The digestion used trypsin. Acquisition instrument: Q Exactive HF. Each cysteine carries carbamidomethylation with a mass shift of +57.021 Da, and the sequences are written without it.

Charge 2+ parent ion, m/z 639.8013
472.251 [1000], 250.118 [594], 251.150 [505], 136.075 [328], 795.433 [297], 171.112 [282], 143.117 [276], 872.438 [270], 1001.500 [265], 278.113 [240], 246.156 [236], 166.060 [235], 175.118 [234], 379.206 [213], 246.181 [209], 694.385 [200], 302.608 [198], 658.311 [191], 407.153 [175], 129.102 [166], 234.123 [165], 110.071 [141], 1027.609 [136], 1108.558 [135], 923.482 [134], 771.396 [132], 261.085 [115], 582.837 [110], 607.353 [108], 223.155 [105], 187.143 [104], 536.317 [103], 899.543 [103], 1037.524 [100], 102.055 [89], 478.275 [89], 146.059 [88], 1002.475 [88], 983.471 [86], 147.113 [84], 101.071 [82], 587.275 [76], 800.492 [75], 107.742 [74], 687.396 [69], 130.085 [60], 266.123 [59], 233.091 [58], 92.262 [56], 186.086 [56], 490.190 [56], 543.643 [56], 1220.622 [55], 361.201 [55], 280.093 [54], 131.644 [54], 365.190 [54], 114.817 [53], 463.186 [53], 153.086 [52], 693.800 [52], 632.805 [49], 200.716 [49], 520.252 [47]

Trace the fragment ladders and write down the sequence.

The precursor has m/z 639.8013 and charge 2+, which gives a neutral mass of 1277.588 Da.

From the C-terminus, the y series, with water plus one proton (19.018) as its origin:
y1 175.118: +156.100 = R
y2 246.156: +71.038 = A
y4 472.251: +226.095 = a gap that fits E + P (order open)
y5 587.275: +115.024 = D
y6 658.311: +71.036 = A
y7 771.396: +113.085 = L/I
y8 872.438: +101.042 = T
y9 1001.500: +129.062 = E
Taking the last y ion from MH+ leaves 277.10 = a gap that fits N + Y (order open)

The b ladder begins at 1.007 (a proton) and is read from the N-terminus:
b2 278.113: +277.106 = a gap that fits N + Y (order open)
b3 407.153: +129.040 = E

Reading, N- to C-terminus: <gap 277.106>ETLAD<gap 226.095>AR (unresolved stretches are given as masses). Any L could be I.

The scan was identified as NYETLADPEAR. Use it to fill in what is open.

Gap 277.106 -> NY (277.106)
Gap 226.095 -> PE (226.095)
Its calculated mass is 1277.589 Da, and the precursor gives 1277.588.

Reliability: 99%
Peak identities: 102.06 Imm-E, 136.08 Imm-Y, 175.12 y1, 246.16 y2, 250.12 a2, 261.09 b2-NH3, 278.11 b2, 407.15 b3, 472.25 y4, 490.19 b4-H2O, 587.28 y5, 658.31 y6, 771.40 y7, 872.44 y8, 983.47 y9-H2O, 1001.50 y9
Probable second peptide in the scan: IHQVIGAVVDVK (2+, m/z 639.38): 147.11 y1, 246.18 y2, 251.15 b2, 379.21 b3, 478.28 b4, 687.40 y7, 1027.61 y10